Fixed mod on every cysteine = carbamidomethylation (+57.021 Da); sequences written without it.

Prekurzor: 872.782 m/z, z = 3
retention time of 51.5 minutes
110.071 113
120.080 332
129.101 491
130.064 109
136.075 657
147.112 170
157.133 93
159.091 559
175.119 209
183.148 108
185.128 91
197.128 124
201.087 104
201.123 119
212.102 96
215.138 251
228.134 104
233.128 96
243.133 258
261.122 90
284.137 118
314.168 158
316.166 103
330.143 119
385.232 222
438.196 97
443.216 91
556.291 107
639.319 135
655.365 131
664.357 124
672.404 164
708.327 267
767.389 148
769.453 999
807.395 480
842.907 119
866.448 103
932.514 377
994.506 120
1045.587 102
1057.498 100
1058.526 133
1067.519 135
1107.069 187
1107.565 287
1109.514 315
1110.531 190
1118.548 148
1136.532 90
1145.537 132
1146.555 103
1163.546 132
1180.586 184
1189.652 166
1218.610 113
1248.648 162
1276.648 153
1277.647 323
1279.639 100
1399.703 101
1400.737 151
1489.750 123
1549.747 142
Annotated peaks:
175.119	y1 +R
672.404	y6
769.453	y7 +P
385.232	y7 2+
932.514	y8 +Y
1045.587	y9 +L
1189.652	y11 +GS
243.133	b2 +EL
314.168	b3 +A
443.216	b4 +E
556.291	b5 +L
655.365	b6 +V
1057.498	b10
215.138	a2
136.075	immonium Y
Ranking: {"ELAELVSEADLEQGSLYPPLSTVR": 0.98}
Modified residues: none
Formula: C115H186N28O41
Theoretical neutral mass: 2615.3330 Da
Intensity explained: 33%
Backbone bonds with an ion: 12 of 23
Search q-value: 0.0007
Residues the ladder does not order: E1-L2, S7-D10, L11-Q13, G14-S15, P19-V23
Likely interfering peptide: VVHGEDAVPYSWPWQVSLQYEK, charge 3, m/z 873.10; its peaks: y1 147.112, b7 708.327, y6 767.389, b8 807.395, y9 1180.586, y10 1277.647

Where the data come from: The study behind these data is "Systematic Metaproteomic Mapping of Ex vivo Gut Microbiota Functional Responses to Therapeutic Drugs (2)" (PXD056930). Recorded for this sample: organism: human gut metagenome; material: feces (ex vivo cultured gut microbiota). The proteins underwent trypsin digestion. Spectra were acquired by HCD fragmentation; the instrument was Orbitrap Exploris 480.